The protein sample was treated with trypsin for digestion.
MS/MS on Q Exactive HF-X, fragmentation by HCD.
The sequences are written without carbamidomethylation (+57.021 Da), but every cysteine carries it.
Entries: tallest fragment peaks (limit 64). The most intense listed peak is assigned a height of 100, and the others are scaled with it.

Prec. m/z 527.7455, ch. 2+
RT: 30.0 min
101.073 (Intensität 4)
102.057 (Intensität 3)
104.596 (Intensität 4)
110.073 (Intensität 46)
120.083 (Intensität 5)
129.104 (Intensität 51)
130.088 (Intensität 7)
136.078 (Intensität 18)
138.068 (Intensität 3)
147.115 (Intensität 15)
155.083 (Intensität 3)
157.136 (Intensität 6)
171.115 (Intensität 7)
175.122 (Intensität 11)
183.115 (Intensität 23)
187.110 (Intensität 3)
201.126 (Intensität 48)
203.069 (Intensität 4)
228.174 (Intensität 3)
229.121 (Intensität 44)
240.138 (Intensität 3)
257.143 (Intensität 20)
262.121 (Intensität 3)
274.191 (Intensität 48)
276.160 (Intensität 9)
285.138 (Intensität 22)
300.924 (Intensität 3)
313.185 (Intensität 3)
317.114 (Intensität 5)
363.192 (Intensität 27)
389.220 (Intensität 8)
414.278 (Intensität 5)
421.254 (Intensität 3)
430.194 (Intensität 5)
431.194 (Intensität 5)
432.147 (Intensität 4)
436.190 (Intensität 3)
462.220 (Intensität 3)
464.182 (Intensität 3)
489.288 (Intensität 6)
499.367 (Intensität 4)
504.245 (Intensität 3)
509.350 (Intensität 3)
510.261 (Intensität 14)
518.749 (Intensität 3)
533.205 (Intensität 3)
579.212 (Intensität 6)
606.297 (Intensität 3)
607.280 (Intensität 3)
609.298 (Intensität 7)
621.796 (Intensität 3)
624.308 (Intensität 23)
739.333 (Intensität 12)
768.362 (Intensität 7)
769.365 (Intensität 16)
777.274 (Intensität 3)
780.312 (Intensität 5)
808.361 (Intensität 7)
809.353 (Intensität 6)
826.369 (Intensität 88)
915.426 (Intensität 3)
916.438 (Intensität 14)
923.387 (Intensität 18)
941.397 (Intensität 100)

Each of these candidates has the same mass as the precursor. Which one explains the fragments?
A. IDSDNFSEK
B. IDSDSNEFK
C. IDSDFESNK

A, IDSDNFSEK.

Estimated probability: 99%
Fragment matches: [(941.397, "y8"), (826.369, "y7"), (129.104, "y1-H2O"), (201.126, "a2"), (229.121, "b2"), (363.192, "y3"), (624.308, "y5"), (923.387, "y8-H2O"), (147.115, "y1"), (510.261, "y4"), (739.333, "y6"), (276.160, "y2"), (130.088, "y1-NH3"), (808.361, "y7-H2O"), (120.083, "F immonium"), (317.114, "internal-SDN"), (203.069, "internal-DS"), (464.182, "internal-SDNF"), (606.297, "y5-H2O"), (607.280, "y5-NH3"), (262.121, "internal-NF"), (102.057, "E immonium")]